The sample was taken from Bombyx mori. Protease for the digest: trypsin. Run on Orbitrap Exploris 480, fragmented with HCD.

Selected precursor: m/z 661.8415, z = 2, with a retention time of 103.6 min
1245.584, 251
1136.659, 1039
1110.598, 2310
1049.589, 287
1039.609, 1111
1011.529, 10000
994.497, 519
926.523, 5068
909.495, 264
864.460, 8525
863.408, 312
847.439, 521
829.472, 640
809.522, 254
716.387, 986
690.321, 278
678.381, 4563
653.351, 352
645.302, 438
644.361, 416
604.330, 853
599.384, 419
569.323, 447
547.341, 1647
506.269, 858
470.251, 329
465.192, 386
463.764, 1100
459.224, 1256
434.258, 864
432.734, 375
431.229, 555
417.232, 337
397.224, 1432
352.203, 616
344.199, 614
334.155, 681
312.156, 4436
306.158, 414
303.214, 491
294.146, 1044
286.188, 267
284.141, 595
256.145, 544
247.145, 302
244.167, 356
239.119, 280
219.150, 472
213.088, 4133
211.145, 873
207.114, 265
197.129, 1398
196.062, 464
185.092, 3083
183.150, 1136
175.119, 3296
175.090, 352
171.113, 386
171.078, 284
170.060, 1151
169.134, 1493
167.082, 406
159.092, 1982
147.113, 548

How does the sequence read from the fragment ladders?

Precursor m/z = 661.8415, charge = 2+, neutral mass = 1321.668 Da.

y series, read from the C-terminus, beginning at water plus a proton (19.018):
y1 175.119: +156.101 = R
y2 303.214: +128.095 = K
y3 434.258: +131.044 = M
y4 547.341: +113.083 = L/I
y5 678.381: +131.040 = M
y6 864.460: +186.079 = W
y7 1011.529: +147.069 = F
y8 1110.598: +99.069 = V
Spacing between the final y ion and MH+: 212.08 = a gap that fits D + P (order open)

From a start of one proton (1.007), the b ions read from the N-terminal end:
b2 213.088: +212.081 = a gap that fits D + P (order open)
b3 312.156: +99.068 = V
b4 459.224: +147.068 = F
b5 645.302: +186.078 = W

Partial sequence: [212.081]VFWMLMKR. Leu and Ile weigh the same, so both are written L.

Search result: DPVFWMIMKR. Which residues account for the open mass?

212.081: DP, 212.080 by calculation
Its calculated mass is 1321.668 Da, and the precursor gives 1321.668.

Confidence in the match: 99%
Fragment matches:
159.09	W immonium
169.13	int(PV-CO)
175.12	y1
185.09	a2
197.13	int(PV)
213.09	b2
219.15	int(VF-CO)
247.15	int(VF)
286.19	y2-NH3
294.15	b3-H2O
303.21	y2
306.16	int(FW-CO)
312.16	b3
334.16	int(FW)
344.20	int(PVF)
417.23	y3-NH3
431.23	a4
432.73	y6++
434.26	y3
459.22	b4
506.27	y7++
547.34	y4
604.33	y9++
645.30	b5
678.38	y5
847.44	y6-NH3
864.46	y6
994.50	y7-NH3
1011.53	y7
1110.60	y8